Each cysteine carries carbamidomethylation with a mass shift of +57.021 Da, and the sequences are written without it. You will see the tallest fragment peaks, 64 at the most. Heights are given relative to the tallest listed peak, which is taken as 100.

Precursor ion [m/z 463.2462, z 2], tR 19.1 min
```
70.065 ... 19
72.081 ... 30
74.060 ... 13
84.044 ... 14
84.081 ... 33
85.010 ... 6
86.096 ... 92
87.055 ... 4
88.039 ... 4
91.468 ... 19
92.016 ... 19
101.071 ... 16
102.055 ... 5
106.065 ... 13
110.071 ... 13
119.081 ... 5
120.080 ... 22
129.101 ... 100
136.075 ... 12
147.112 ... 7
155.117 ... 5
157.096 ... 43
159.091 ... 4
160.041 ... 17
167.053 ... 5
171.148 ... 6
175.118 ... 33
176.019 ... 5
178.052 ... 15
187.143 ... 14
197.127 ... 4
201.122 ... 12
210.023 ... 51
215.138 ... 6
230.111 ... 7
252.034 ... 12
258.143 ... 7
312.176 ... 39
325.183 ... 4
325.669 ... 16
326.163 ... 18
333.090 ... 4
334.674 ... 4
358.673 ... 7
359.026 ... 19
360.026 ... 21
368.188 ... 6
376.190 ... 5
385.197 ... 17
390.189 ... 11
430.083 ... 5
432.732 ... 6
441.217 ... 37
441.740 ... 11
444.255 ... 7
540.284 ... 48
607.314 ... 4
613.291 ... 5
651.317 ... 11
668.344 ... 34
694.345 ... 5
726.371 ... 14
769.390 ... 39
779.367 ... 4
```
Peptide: (carb)-LTQVEHR, 85%
Modified residues: carbamylation on the N-terminus
Mass error: +0.1 ppm
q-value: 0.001
Order taken from the database: none
Annotation: 175.12 y1, 312.18 y2, 441.22 y3, 540.28 y4, 668.34 y5, 334.67 y5(2+), 769.39 y6, 385.20 y6(2+), 157.10 b1, 258.14 b2, 376.19 b6(2+), 651.32 y5-NH3, 325.67 y5-H2O(2+), 326.16 y5-NH3(2+), 368.19 b3-H2O, 129.10 a1, 230.11 internal TQ, 72.08 immonium V, 74.06 immonium T, 84.04 immonium E-H2O, 86.10 immonium L/I, 101.07 immonium Q, 102.06 immonium E, 110.07 immonium H

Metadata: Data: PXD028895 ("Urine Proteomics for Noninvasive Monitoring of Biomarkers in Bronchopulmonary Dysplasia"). The sample was prepared from Homo sapiens. Recorded for this sample: material: urine; time: within 72 hours of birth; extract: MStern Blotting tryptic digest. Cleaved with trypsin. Instrument: Q Exactive, HCD.